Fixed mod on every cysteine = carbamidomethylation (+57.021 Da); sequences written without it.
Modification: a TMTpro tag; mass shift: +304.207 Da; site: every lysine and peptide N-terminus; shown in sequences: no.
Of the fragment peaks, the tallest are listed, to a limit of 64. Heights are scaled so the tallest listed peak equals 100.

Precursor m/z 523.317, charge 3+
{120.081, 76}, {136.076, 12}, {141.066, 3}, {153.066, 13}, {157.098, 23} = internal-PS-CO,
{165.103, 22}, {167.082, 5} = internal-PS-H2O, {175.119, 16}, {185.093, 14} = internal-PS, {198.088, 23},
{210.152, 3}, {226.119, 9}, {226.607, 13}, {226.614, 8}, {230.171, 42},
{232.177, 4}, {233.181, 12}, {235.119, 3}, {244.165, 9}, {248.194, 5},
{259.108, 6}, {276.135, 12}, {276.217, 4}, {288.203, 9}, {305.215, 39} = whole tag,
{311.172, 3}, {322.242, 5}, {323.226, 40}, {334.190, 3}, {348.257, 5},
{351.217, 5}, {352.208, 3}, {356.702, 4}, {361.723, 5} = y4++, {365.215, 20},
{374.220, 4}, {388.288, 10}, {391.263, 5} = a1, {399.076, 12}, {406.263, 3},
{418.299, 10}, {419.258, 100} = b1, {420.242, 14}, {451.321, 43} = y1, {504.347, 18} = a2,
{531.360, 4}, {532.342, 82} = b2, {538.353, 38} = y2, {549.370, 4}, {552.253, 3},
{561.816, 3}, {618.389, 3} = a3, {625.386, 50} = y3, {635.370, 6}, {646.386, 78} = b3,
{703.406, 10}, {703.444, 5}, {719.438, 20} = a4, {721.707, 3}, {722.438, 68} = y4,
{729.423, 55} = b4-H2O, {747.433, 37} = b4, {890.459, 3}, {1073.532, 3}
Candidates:
1. NLNTVPSSK | 0.99
Modifications: only the fixed ones | Formula: C56[13C]14H120N14[15N]4O21 | Calculated mass: 1566.9227 Da | Explained intensity: 58% | Backbone bonds with an ion: 8 of 8 | Protein: VWFA and cache domain-containing protein 1 (Cachd1, A0A8I6A388) | Position in protein: 632-640

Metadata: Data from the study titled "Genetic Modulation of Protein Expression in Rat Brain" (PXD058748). Sample organism: Rattus norvegicus. Experimental condition: material: whole brain. The digesting enzyme was trypsin. Instrument and fragmentation method: Orbitrap Fusion, HCD.